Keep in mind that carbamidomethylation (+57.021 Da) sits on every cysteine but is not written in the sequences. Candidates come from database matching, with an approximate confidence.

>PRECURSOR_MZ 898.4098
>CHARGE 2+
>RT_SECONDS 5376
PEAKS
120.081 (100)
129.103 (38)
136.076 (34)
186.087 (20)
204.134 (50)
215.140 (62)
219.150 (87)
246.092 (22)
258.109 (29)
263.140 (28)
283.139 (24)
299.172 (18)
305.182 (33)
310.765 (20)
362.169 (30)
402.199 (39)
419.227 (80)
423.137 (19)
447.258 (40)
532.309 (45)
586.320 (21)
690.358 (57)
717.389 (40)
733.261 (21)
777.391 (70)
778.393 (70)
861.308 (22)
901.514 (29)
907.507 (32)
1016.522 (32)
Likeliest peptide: VFDCEEDALNAINTGK
Confidence: high
Elemental formula: C75H118N20O29S
Calculated mass: 1794.8094 Da
Backbone bonds with an ion: 8 of 15
Neutral mass: 1794.805 Da
Stretches of unproven order: V1-D3, C4-E6, A8-L9, N10-A11, G15-K16
Ion assignments: immonium F 120.081 | y1-H2O 129.103 | int NA 186.087 | y2 204.134 | a2 219.150 | int ALN 299.172 | y3 305.182 | b3 362.169 | y4-NH3 402.199 | y4 419.227 | y5 532.309 | y6-NH3 586.320 | y7 717.389 | y9 901.514 | y10 1016.522

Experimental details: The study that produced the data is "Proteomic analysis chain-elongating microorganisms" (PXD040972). Sample details: organism: Clostridium kluyveri-dominated enrichment culture; material: cell pellet; medium: mineral medium. The protease used was trypsin. Note that the data were acquired on Q Exactive with HCD fragmentation.